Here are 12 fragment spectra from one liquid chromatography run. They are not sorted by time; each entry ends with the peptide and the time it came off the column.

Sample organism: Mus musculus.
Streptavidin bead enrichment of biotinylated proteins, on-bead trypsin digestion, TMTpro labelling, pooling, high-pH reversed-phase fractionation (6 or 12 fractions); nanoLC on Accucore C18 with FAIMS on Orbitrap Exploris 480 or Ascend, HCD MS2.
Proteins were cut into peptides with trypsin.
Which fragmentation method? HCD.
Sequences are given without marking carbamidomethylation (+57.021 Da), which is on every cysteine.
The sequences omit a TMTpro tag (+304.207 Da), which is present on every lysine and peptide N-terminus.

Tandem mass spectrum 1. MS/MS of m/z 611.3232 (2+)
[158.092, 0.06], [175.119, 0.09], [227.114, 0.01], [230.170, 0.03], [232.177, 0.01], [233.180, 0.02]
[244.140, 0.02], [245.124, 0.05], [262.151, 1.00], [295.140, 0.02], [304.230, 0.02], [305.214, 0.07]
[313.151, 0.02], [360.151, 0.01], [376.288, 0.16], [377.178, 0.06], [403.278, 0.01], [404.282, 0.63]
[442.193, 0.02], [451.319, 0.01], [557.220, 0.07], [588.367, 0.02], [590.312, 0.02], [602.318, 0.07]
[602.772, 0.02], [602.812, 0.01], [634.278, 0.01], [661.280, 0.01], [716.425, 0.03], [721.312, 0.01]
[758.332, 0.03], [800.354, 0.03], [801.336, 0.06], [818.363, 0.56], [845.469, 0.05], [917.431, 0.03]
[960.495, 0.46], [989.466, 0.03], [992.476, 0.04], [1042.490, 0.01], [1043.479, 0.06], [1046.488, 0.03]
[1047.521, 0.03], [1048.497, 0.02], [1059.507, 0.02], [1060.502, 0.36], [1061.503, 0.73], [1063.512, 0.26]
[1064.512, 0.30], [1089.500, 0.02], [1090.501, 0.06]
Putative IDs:
  VPSQEDSR	confident, 99%
Annotation: {"175.119": "y1 +R", "262.151": "y2 +S", "377.178": "y3 +D", "634.278": "y5 +QE", "721.312": "y6 +S", "818.363": "y7 +P", "404.282": "b1 +V", "588.367": "b3 +PS", "716.425": "b4 +Q", "845.469": "b5 +E", "960.495": "b6 +D", "1047.521": "b7 +S", "158.092": "y1-NH3", "244.140": "y2-H2O", "245.124": "y2-NH3", "360.151": "y3-NH3", "800.354": "y7-H2O", "801.336": "y7-NH3", "376.288": "a1", "602.318": "p-H2O^2", "602.812": "p-NH3^2", "295.140": "int. PSQ-H2O", "313.151": "int. PSQ", "442.193": "int. PSQE", "557.220": "int. PSQED", "305.214": "cleaved tag"}
RT (min): 12.0

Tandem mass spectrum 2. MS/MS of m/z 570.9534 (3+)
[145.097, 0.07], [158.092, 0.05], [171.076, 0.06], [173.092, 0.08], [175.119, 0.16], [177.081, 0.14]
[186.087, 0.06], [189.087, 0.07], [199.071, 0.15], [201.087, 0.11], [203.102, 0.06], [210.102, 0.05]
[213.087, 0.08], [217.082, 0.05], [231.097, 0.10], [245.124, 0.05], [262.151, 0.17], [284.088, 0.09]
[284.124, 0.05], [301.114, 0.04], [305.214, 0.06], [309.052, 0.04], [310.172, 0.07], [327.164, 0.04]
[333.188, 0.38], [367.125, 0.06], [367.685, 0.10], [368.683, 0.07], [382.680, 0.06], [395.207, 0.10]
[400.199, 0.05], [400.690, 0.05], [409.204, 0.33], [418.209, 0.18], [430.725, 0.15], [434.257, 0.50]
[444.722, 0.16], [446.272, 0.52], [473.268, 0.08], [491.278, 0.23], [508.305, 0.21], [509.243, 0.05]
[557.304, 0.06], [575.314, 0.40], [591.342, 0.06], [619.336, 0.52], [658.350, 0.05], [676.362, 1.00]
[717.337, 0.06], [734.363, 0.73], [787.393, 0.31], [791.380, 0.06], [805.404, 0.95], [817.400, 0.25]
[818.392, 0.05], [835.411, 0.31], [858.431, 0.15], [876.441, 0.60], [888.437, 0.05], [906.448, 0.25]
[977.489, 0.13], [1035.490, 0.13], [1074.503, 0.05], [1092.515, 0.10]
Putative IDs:
  EGQDTAETEIASR	confident, 99%
Annotation: {"175.119": "y1 +R", "262.151": "y2 +S", "333.188": "y3 +A", "446.272": "y4 +I", "575.314": "y5 +E", "676.362": "y6 +T", "805.404": "y7 +E", "876.441": "y8 +A", "977.489": "y9 +T", "1092.515": "y10 +D", "434.257": "b1 +E", "491.278": "b2 +G", "619.336": "b3 +Q", "734.363": "b4 +D", "835.411": "b5 +T", "906.448": "b6 +A", "1035.490": "b7 +E", "158.092": "y1-NH3", "245.124": "y2-NH3", "557.304": "y5-H2O", "658.350": "y6-H2O", "787.393": "y7-H2O", "858.431": "y8-H2O", "1074.503": "y10-H2O", "473.268": "b2-H2O", "717.337": "b4-NH3", "817.400": "b5-H2O", "818.392": "b5-NH3", "888.437": "b6-H2O", "591.342": "a3", "145.097": "int. TA-CO", "173.092": "int. TA", "186.087": "int. GQ", "189.087": "int. DT-CO", "199.071": "int. DT-H2O", "201.087": "int. AE", "203.102": "int. ET-CO", "213.087": "int. ET-H2O", "217.082": "int. DT", "231.097": "int. ET", "301.114": "int. GQD", "305.214": "cleaved tag"}
RT (min): 23.3

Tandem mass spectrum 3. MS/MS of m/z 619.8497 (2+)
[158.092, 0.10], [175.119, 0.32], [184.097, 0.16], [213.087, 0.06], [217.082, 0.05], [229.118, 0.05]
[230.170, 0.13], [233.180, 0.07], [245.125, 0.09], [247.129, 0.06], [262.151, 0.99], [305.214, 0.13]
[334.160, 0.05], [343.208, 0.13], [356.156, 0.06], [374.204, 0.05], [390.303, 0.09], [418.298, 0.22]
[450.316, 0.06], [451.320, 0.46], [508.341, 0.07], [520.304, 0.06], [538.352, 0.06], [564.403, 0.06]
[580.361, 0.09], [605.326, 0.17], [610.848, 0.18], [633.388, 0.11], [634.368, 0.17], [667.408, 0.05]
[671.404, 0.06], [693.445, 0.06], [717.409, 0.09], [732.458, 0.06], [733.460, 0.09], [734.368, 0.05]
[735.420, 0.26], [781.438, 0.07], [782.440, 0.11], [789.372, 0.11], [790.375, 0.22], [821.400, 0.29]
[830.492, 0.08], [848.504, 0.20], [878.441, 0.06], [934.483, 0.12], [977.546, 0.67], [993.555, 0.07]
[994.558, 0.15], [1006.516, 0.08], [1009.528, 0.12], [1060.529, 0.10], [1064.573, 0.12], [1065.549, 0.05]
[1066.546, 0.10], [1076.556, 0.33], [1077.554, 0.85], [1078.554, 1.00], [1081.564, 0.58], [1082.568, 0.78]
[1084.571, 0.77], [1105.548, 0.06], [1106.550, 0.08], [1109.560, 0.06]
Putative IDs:
  ISETIESR	confident, 99%
Annotation: {"175.119": "y1 +R", "262.151": "y2 +S", "605.326": "y5 +TIE", "734.368": "y6 +E", "821.400": "y7 +S", "418.298": "b1 +I", "634.368": "b3 +SE", "735.420": "b4 +T", "848.504": "b5 +I", "977.546": "b6 +E", "1064.573": "b7 +S", "158.092": "y1-NH3", "245.125": "y2-NH3", "717.409": "b4-H2O", "830.492": "b5-H2O", "390.303": "a1", "610.848": "p-H2O^2", "305.214": "cleaved tag"}
RT (min): 35.5

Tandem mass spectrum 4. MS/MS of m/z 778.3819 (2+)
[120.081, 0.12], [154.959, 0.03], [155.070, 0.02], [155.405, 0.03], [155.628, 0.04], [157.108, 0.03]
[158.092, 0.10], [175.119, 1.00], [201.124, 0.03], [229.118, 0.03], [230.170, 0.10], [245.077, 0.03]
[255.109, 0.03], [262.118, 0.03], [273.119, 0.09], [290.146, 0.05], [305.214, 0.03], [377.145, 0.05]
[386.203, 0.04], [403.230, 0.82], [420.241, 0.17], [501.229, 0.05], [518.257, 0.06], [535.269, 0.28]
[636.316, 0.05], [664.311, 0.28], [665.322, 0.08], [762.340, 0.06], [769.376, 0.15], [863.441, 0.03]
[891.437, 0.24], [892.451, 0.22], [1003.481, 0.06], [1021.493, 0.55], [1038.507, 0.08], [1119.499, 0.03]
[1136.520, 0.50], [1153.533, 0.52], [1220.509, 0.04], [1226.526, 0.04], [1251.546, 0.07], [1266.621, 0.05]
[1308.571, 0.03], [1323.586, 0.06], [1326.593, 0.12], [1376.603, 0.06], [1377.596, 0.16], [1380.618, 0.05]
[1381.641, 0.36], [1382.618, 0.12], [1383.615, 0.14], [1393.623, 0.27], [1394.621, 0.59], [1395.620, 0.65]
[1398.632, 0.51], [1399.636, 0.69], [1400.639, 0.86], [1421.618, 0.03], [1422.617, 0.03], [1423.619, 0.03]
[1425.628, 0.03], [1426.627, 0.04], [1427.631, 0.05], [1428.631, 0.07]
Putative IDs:
  DDELNFDLDR	confident, 99%
Annotation: {"175.119": "y1 +R", "290.146": "y2 +D", "403.230": "y3 +L", "518.257": "y4 +D", "665.322": "y5 +F", "892.451": "y7 +LN", "1021.493": "y8 +E", "1136.520": "y9 +D", "420.241": "b1 +D", "535.269": "b2 +D", "664.311": "b3 +E", "891.437": "b5 +LN", "1038.507": "b6 +F", "1153.533": "b7 +D", "1266.621": "b8 +L", "1381.641": "b9 +D", "157.108": "y1-H2O", "158.092": "y1-NH3", "273.119": "y2-NH3", "386.203": "y3-NH3", "501.229": "y4-NH3", "762.340": "y6-NH3", "1003.481": "y8-H2O", "1119.499": "y9-NH3", "636.316": "a3", "863.441": "a5", "769.376": "p-H2O^2", "201.124": "int. DL-CO", "229.118": "int. DL", "245.077": "int. DE", "262.118": "int. NF", "377.145": "int. NFD", "120.081": "immonium F", "305.214": "cleaved tag"}
RT (min): 63.4

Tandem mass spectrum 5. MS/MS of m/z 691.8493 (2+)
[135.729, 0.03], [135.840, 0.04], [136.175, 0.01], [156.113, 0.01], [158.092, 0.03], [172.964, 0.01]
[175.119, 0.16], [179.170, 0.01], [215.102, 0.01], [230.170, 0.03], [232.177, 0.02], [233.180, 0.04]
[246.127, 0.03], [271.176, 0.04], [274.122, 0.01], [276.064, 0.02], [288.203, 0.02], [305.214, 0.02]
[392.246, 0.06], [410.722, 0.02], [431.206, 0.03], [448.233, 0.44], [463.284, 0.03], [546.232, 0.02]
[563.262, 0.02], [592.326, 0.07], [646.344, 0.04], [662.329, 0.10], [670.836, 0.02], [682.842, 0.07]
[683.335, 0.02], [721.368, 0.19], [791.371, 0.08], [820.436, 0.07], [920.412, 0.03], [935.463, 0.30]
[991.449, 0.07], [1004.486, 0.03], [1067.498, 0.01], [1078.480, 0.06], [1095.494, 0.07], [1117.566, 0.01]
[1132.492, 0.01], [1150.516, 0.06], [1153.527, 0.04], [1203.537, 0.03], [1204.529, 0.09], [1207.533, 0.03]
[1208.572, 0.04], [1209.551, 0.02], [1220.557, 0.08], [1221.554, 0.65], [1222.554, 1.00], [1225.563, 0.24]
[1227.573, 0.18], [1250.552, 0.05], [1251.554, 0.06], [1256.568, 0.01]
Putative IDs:
  SAEEVDCLR	confident, 99%
Annotation: {"175.119": "y1 +R", "288.203": "y2 +L", "448.233": "y3 +C", "563.262": "y4 +D", "662.329": "y5 +V", "791.371": "y6 +E", "920.412": "y7 +E", "991.449": "y8 +A", "392.246": "b1 +S", "463.284": "b2 +A", "592.326": "b3 +E", "721.368": "b4 +E", "820.436": "b5 +V", "935.463": "b6 +D", "1095.494": "b7 +C", "1208.572": "b8 +L", "158.092": "y1-NH3", "271.176": "y2-NH3", "431.206": "y3-NH3", "546.232": "y4-NH3", "1067.498": "a7", "682.842": "p-H2O^2", "683.335": "p-NH3^2", "305.214": "cleaved tag"}
RT (min): 30.7

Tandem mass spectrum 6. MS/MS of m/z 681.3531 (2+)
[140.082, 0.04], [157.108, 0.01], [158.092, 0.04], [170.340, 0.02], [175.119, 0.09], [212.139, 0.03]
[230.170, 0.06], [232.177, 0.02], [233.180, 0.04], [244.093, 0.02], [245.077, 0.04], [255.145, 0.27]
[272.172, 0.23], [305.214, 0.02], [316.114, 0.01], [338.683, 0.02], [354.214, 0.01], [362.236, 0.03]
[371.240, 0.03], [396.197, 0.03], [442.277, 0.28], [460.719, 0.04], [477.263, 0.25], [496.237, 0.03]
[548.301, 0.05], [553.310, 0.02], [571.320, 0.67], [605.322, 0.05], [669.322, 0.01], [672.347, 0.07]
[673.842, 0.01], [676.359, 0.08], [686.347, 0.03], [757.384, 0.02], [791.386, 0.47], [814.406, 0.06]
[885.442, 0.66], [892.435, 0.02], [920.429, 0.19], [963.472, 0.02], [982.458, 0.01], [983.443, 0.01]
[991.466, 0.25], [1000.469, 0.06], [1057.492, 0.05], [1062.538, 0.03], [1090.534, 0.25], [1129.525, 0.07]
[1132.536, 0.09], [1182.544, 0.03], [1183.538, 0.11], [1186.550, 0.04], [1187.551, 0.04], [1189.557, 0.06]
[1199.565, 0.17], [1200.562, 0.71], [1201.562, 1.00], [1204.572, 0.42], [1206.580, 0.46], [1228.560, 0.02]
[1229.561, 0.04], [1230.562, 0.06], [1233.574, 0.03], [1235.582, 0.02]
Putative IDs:
  GDAGADEAVPR	confident, 99%
Annotation: {"175.119": "y1 +R", "272.172": "y2 +P", "371.240": "y3 +V", "442.277": "y4 +A", "571.320": "y5 +E", "686.347": "y6 +D", "757.384": "y7 +A", "814.406": "y8 +G", "885.442": "y9 +A", "1000.469": "y10 +D", "362.236": "b1 +G", "477.263": "b2 +D", "548.301": "b3 +A", "605.322": "b4 +G", "676.359": "b5 +A", "791.386": "b6 +D", "920.429": "b7 +E", "991.466": "b8 +A", "1090.534": "b9 +V", "157.108": "y1-H2O", "158.092": "y1-NH3", "255.145": "y2-NH3", "354.214": "y3-NH3", "553.310": "y5-H2O", "669.322": "y6-NH3", "982.458": "y10-H2O", "983.443": "y10-NH3", "892.435": "a7", "963.472": "a8", "1062.538": "a9", "672.347": "p-H2O^2", "244.093": "int. DAG", "245.077": "int. DE", "316.114": "int. ADE", "305.214": "cleaved tag"}
RT (min): 17.9

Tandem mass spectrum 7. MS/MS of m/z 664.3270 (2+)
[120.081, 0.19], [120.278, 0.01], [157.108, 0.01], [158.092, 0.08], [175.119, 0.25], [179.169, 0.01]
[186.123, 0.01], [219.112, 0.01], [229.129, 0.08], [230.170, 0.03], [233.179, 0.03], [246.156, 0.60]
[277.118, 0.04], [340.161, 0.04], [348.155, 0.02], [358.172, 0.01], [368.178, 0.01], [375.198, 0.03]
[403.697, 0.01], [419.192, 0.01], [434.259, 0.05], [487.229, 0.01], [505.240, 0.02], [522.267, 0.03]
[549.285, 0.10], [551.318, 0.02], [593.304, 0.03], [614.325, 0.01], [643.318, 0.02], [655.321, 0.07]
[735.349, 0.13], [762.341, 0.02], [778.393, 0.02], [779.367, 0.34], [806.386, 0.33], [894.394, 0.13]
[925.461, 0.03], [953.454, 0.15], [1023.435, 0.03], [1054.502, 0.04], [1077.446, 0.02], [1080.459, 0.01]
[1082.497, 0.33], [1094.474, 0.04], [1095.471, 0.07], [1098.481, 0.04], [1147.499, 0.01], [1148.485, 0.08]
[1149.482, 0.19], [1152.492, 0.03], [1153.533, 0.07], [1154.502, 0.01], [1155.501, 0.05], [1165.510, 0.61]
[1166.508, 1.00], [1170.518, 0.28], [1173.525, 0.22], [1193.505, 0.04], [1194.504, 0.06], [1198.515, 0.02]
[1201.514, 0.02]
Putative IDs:
  EDDAAFEAR	confident, 99%
Annotation: {"175.119": "y1 +R", "246.156": "y2 +A", "375.198": "y3 +E", "522.267": "y4 +F", "593.304": "y5 +A", "779.367": "y7 +DA", "894.394": "y8 +D", "434.259": "b1 +E", "549.285": "b2 +D", "735.349": "b4 +DA", "806.386": "b5 +A", "953.454": "b6 +F", "1082.497": "b7 +E", "1153.533": "b8 +A", "157.108": "y1-H2O", "158.092": "y1-NH3", "229.129": "y2-NH3", "358.172": "y3-NH3", "505.240": "y4-NH3", "762.341": "y7-NH3", "778.393": "a5", "925.461": "a6", "1054.502": "a7", "655.321": "p-H2O^2", "219.112": "int. AF", "277.118": "int. FE", "348.155": "int. AFE", "419.192": "int. AAFE", "120.081": "immonium F"}
RT (min): 24.4

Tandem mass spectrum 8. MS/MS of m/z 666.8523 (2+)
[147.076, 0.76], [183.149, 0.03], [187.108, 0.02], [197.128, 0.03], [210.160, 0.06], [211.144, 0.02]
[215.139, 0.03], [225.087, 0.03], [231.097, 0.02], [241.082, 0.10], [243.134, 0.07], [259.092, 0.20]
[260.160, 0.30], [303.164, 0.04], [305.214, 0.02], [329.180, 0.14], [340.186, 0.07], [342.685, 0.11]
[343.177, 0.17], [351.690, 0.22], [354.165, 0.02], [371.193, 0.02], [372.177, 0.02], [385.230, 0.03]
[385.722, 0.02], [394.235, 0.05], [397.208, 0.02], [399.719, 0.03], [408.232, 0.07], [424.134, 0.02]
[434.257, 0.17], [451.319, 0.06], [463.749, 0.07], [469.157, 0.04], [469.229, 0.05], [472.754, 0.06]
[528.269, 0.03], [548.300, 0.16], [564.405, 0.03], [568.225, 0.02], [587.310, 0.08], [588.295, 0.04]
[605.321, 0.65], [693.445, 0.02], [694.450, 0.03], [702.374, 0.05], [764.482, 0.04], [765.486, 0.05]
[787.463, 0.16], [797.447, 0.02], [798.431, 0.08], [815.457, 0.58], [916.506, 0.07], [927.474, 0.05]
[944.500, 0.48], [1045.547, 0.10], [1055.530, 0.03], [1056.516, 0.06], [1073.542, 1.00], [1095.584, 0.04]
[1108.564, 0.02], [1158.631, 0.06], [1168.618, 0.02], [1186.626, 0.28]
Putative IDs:
  ENGPLEELQ	confident, 99%
Annotation: {"147.076": "y1 +Q", "260.160": "y2 +L", "434.257": "b1 +E", "548.300": "b2 +N", "605.321": "b3 +G", "702.374": "b4 +P", "815.457": "b5 +L", "944.500": "b6 +E", "1073.542": "b7 +E", "1186.626": "b8 +L", "243.134": "y2-NH3", "371.193": "y3-H2O", "372.177": "y3-NH3", "587.310": "b3-H2O", "588.295": "b3-NH3", "797.447": "b5-H2O", "798.431": "b5-NH3", "927.474": "b6-NH3", "1055.530": "b7-H2O", "1056.516": "b7-NH3", "1168.618": "b8-H2O", "787.463": "a5", "916.506": "a6", "1045.547": "a7", "1158.631": "a8", "183.149": "int. PL-CO", "211.144": "int. PL", "231.097": "int. EE-CO", "241.082": "int. EE-H2O", "259.092": "int. EE", "340.186": "int. PLE", "397.208": "int. GPLE", "469.229": "int. PLEE", "305.214": "cleaved tag"}
RT (min): 55.2

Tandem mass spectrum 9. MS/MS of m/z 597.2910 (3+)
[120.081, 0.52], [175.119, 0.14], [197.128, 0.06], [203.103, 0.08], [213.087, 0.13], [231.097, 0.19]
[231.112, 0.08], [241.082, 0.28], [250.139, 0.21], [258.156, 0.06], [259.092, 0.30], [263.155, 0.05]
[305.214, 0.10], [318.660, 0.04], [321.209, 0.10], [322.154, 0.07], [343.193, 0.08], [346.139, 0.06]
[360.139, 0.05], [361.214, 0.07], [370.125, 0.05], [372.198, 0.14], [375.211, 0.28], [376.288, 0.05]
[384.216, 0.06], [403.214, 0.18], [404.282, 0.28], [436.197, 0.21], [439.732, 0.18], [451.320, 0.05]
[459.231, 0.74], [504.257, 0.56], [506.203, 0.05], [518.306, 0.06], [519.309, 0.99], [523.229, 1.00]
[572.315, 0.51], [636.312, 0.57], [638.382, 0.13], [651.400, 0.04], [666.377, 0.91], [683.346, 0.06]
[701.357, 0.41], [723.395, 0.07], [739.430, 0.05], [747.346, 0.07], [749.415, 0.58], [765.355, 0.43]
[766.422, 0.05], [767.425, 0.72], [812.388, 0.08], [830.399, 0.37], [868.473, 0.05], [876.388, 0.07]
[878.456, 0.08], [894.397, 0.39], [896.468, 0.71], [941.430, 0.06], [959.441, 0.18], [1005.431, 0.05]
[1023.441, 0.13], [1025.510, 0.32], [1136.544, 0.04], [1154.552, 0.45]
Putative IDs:
  VDFTEEEISNM(+15.99)R	confident, 99%
Annotation: {"175.119": "y1 +R", "322.154": "y2 +M(+15.99)", "436.197": "y3 +N", "523.229": "y4 +S", "636.312": "y5 +I", "318.660": "y5^2", "765.355": "y6 +E", "894.397": "y7 +E", "1023.441": "y8 +E", "404.282": "b1 +V", "519.309": "b2 +D", "666.377": "b3 +F", "767.425": "b4 +T", "896.468": "b5 +E", "1025.510": "b6 +E", "1154.552": "b7 +E", "258.156": "y2-CH4SO", "372.198": "y3-CH4SO", "459.231": "y4-CH4SO", "506.203": "y4-NH3", "572.315": "y5-CH4SO", "701.357": "y6-CH4SO", "747.346": "y6-H2O", "830.399": "y7-CH4SO", "876.388": "y7-H2O", "959.441": "y8-CH4SO", "1005.431": "y8-H2O", "749.415": "b4-H2O", "878.456": "b5-H2O", "1136.544": "b7-H2O", "376.288": "a1", "638.382": "a3", "739.430": "a4", "868.473": "a5", "203.103": "int. TE-CO", "213.087": "int. TE-H2O", "231.097": "int. TE", "241.082": "int. EE-H2O", "259.092": "int. EE", "360.139": "int. TEE", "120.081": "immonium F", "305.214": "cleaved tag"}
RT (min): 54.1

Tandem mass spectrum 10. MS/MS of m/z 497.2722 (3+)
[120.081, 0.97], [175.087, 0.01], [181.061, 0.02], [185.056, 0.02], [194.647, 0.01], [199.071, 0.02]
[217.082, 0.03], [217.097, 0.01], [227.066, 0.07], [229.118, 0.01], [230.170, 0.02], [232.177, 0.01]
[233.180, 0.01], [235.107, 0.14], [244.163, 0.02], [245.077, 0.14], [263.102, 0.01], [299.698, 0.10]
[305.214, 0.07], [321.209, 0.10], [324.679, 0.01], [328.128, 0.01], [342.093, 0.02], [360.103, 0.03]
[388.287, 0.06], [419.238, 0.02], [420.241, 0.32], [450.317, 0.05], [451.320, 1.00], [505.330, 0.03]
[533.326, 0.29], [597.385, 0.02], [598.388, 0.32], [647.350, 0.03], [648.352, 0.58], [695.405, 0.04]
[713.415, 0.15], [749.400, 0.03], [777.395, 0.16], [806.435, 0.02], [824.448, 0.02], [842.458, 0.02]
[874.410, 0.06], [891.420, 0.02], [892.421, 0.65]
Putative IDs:
  DIDEDFK	confident, 99%
Annotation: {"451.320": "y1 +K", "598.388": "y2 +F", "299.698": "y2^2", "713.415": "y3 +D", "842.458": "y4 +E", "420.241": "b1 +D", "533.326": "b2 +I", "648.352": "b3 +D", "777.395": "b4 +E", "892.421": "b5 +D", "695.405": "y3-H2O", "824.448": "y4-H2O", "874.410": "b5-H2O", "505.330": "a2", "749.400": "a4", "217.082": "int. DE-CO", "227.066": "int. DE-H2O", "229.118": "int. ID", "235.107": "int. DF-CO", "245.077": "int. DE", "263.102": "int. DF", "342.093": "int. DED-H2O", "360.103": "int. DED", "120.081": "immonium F", "305.214": "cleaved tag"}
RT (min): 54.9

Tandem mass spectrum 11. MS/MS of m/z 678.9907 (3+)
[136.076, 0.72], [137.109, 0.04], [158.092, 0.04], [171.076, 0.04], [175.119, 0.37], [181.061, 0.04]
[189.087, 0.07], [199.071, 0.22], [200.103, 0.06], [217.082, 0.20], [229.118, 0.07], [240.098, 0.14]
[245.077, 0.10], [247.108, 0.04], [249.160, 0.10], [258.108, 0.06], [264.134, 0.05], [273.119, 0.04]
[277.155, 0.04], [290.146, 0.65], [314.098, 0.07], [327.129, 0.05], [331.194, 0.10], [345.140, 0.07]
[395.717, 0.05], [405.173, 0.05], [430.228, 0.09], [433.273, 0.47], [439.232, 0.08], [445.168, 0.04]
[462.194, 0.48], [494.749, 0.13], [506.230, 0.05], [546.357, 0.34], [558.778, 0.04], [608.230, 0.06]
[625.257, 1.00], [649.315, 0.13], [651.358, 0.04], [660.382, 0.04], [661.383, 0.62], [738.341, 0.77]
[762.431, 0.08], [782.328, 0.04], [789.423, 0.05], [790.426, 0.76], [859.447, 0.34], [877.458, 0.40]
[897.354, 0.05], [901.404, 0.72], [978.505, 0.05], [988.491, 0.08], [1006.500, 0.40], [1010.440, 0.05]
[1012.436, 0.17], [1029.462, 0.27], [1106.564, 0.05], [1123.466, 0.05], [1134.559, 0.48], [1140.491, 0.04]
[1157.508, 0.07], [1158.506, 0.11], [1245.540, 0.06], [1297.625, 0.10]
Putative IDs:
  QLDESEQYLYGDDR	confident, 99%
Annotation: {"175.119": "y1 +R", "290.146": "y2 +D", "405.173": "y3 +D", "462.194": "y4 +G", "625.257": "y5 +Y", "738.341": "y6 +L", "901.404": "y7 +Y", "1029.462": "y8 +Q", "1158.506": "y9 +E", "1245.540": "y10 +S", "433.273": "b1 +Q", "546.357": "b2 +L", "661.383": "b3 +D", "790.426": "b4 +E", "877.458": "b5 +S", "1006.500": "b6 +E", "1134.559": "b7 +Q", "1297.625": "b8 +Y", "158.092": "y1-NH3", "273.119": "y2-NH3", "445.168": "y4-NH3", "608.230": "y5-NH3", "1012.436": "y8-NH3", "506.230": "y8-H2O^2", "1140.491": "y9-H2O", "859.447": "b5-H2O", "988.491": "b6-H2O", "762.431": "a4", "978.505": "a6", "1106.564": "a7", "189.087": "int. ES-CO", "199.071": "int. ES-H2O", "217.082": "int. ES", "229.118": "int. LD", "240.098": "int. EQ-H2O", "245.077": "int. DE", "249.160": "int. YL-CO", "258.108": "int. EQ", "277.155": "int. YL", "327.129": "int. SEQ-H2O", "345.140": "int. SEQ", "136.076": "immonium Y"}
RT (min): 54.4

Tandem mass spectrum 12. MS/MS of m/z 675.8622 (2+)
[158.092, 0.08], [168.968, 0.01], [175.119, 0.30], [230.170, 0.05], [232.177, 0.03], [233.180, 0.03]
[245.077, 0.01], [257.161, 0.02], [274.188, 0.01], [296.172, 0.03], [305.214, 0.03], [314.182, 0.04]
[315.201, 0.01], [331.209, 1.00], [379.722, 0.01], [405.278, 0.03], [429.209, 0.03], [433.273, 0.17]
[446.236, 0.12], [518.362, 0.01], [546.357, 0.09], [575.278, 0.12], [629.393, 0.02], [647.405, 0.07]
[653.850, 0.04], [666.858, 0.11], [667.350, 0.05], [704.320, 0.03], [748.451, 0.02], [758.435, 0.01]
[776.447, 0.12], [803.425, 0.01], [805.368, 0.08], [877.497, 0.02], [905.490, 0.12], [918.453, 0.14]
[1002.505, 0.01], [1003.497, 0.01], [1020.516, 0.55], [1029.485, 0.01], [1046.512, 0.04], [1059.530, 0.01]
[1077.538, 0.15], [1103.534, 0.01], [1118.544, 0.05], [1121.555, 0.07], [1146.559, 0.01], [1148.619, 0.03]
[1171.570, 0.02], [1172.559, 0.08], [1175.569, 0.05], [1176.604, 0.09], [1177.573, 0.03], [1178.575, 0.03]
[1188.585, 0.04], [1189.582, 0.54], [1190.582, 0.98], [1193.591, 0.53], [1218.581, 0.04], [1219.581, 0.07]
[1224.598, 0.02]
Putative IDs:
  QLTEEDGVR	confident, 99%
Annotation: {"175.119": "y1 +R", "274.188": "y2 +V", "331.209": "y3 +G", "446.236": "y4 +D", "575.278": "y5 +E", "704.320": "y6 +E", "805.368": "y7 +T", "918.453": "y8 +L", "433.273": "b1 +Q", "546.357": "b2 +L", "647.405": "b3 +T", "776.447": "b4 +E", "905.490": "b5 +E", "1020.516": "b6 +D", "1077.538": "b7 +G", "1176.604": "b8 +V", "158.092": "y1-NH3", "257.161": "y2-NH3", "314.182": "y3-NH3", "429.209": "y4-NH3", "629.393": "b3-H2O", "758.435": "b4-H2O", "1002.505": "b6-H2O", "1003.497": "b6-NH3", "1059.530": "b7-H2O", "405.278": "a1", "518.362": "a2", "748.451": "a4", "877.497": "a5", "1148.619": "a8", "666.858": "p-H2O^2", "667.350": "p-NH3^2", "245.077": "int. ED", "305.214": "cleaved tag"}
RT (min): 23.9